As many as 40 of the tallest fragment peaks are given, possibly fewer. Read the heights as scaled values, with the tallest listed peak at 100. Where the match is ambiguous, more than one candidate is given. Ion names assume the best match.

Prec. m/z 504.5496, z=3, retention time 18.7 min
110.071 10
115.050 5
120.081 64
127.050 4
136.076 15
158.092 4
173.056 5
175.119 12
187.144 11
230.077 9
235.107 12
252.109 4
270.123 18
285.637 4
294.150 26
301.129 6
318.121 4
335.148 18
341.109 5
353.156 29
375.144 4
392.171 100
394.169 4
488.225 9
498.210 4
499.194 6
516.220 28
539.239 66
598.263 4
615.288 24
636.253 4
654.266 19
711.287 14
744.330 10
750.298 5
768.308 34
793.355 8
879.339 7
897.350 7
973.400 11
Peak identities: 175.119 is y(1) +R | 335.148 is y(2) +C[+57.0215] | 392.171 is y(3) +G | 539.239 is y(4) +F | 270.123 is y(4)^2+ | 654.266 is y(5) +D | 711.287 is y(6) +G | 768.308 is y(7) +G | 897.350 is y(8) +E | 353.156 is b(3) +TNH | 516.220 is b(4) +Y | 615.288 is b(5) +V | 744.330 is b(6) +E | 973.400 is b(9) +GGD | 158.092 is y(1)-NH3 | 318.121 is y(2)-NH3 | 375.144 is y(3)-NH3 | 636.253 is y(5)-H2O | 750.298 is y(7)-H2O | 879.339 is y(8)-H2O | 498.210 is b(4)-H2O | 499.194 is b(4)-NH3 | 598.263 is b(5)-NH3 | 488.225 is a(4) | 115.050 is internal GG | 173.056 is internal GD | 230.077 is internal GGD | 252.109 is internal NH | 301.129 is internal HY | 110.071 is imm H | 120.081 is imm F | 136.076 is imm Y
Putative peptide: TNHYVEGGDFGC[+57.0215]R
ID confidence: very high, 99%
Also possible: n/a
Chemical formula: C63H90N20O22S; Error: +0.7 ppm; Intensity explained: 88%; Backbone bonds with an ion: 10 of 12; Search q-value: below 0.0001; Stretches of unproven order: T1-H3

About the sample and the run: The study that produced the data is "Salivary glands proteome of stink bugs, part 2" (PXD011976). Source organism: Nezara viridula. Sample conditions: material: salivary glands; sex and stage: mature female; extract: soluble protein extract, trypsin digest. The proteins were cleaved with trypsin. The instrument used was Q Exactive Plus.